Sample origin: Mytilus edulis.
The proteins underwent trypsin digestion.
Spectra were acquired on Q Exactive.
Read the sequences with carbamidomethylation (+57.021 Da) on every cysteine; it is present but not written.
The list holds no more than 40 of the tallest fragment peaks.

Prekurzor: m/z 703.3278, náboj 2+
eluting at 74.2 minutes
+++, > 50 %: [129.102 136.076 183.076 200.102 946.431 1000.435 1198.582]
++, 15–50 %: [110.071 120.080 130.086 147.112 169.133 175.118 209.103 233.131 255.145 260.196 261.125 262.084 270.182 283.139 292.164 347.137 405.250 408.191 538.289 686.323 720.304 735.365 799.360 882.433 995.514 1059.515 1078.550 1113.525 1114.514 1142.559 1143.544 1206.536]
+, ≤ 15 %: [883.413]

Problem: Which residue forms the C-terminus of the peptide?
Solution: Residue: lysine (K).

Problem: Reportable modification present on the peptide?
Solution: Yes. Modification entry: oxidation on M3 and oxidation on M7.

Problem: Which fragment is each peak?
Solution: 147.112 y(1); 260.196 y(2); 538.289 y(4); 799.360 y(6); 946.431 y(7); 1059.515 y(8); 1206.536 y(9); 200.102 b(2); 347.137 b(3); 129.102 y(1)-H2O; 130.086 y(1)-NH3; 735.365 y(6)-CH4SO; 882.433 y(7)-CH4SO; 995.514 y(8)-CH4SO; 183.076 b(2)-NH3; 283.139 b(3)-CH4SO; 233.131 int. M[Oxidation]I-CO; 261.125 int. M[Oxidation]I; 262.084 int. NM[Oxidation]; 408.191 int. M[Oxidation]IF; 120.080 immonium F; 136.076 immonium Y

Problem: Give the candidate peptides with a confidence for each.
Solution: AQM[Oxidation]IFNM[Oxidation]YDIK
Confidence in the match: firm
Close rivals: none close

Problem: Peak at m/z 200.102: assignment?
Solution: The ion b(2) gives the peak at m/z 200.102; it corresponds to the first 2 residues (AQ), charge 1+.